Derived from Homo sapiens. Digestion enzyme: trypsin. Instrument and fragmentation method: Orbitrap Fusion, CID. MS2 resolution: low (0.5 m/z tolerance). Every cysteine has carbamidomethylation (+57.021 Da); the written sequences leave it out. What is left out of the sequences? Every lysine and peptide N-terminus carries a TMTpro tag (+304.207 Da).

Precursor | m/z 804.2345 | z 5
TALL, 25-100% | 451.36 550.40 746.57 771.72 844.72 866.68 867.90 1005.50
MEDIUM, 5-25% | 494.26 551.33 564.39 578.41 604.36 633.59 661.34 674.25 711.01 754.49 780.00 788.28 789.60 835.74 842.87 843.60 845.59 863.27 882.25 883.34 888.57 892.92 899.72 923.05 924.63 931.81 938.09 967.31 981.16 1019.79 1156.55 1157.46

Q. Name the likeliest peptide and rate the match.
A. ATTPASTANSDVATIPTDTPLKEENEGFVK - 0.99

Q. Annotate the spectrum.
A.
y1: 451.36
y2: 550.40
y4: 754.49
y15+++: 771.72
y18+++: 866.68
y19+++: 899.72
y20+++: 938.09
b3: 578.41
b8: 1005.50
b5 or b13++: 746.57
y9++ or b15-H2O++: 844.72
y15++ or b21-H2O++: 1156.55
y2 13C: 551.33